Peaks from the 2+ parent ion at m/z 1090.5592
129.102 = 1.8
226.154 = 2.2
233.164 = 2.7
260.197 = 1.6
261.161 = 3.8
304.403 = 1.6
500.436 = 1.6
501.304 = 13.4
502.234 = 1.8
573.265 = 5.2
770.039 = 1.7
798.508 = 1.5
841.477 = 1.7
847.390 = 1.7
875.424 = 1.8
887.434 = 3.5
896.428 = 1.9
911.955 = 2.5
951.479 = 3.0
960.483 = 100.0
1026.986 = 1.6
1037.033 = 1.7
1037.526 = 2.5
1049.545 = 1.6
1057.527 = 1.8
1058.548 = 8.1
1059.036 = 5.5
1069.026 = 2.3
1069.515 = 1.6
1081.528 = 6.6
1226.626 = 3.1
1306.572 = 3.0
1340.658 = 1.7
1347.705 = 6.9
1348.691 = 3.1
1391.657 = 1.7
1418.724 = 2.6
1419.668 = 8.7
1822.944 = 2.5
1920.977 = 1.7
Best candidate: FLPPSGYAPC[Carbamidomethyl]YEALLPKEK
ID confidence: 90%
Elemental formula: C103H154N22O28S
Bonds covered: 6 of 18
Precursor neutral mass: 2179.104 Da
Order taken from the database: F1-L2, P4-Y7, P9-E12, A13-L15, P16-K19
Assignments:
129.102 = 1.8 [y1-H2O]
226.154 = 2.2 [internal-PK]
233.164 = 2.7 [a2]
260.197 = 1.6 [n/a]
261.161 = 3.8 [b2]
304.403 = 1.6 [n/a]
500.436 = 1.6 [n/a]
501.304 = 13.4 [y4]
502.234 = 1.8 [internal-PPSGY]
573.265 = 5.2 [internal-PPSGYA]
770.039 = 1.7 [n/a]
798.508 = 1.5 [y7]
841.477 = 1.7 [n/a]
847.390 = 1.7 [n/a]
875.424 = 1.8 [n/a]
887.434 = 3.5 [n/a]
896.428 = 1.9 [n/a]
911.955 = 2.5 [y16++]
951.479 = 3.0 [y17-H2O++]
960.483 = 100.0 [y17++]
1026.986 = 1.6 [n/a]
1037.033 = 1.7 [n/a]
1037.526 = 2.5 [n/a]
1049.545 = 1.6 [n/a]
1057.527 = 1.8 [n/a]
1058.548 = 8.1 [n/a]
1059.036 = 5.5 [n/a]
1069.026 = 2.3 [n/a]
1069.515 = 1.6 [n/a]
1081.528 = 6.6 [n/a]
1226.626 = 3.1 [n/a]
1306.572 = 3.0 [n/a]
1340.658 = 1.7 [n/a]
1347.705 = 6.9 [y11]
1348.691 = 3.1 [n/a]
1391.657 = 1.7 [n/a]
1418.724 = 2.6 [y12]
1419.668 = 8.7 [n/a]
1822.944 = 2.5 [n/a]
1920.977 = 1.7 [n/a]

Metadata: The sample: run type: standard. Fragment ions were generated by HCD. No biological sample was used; the peptides were synthesised.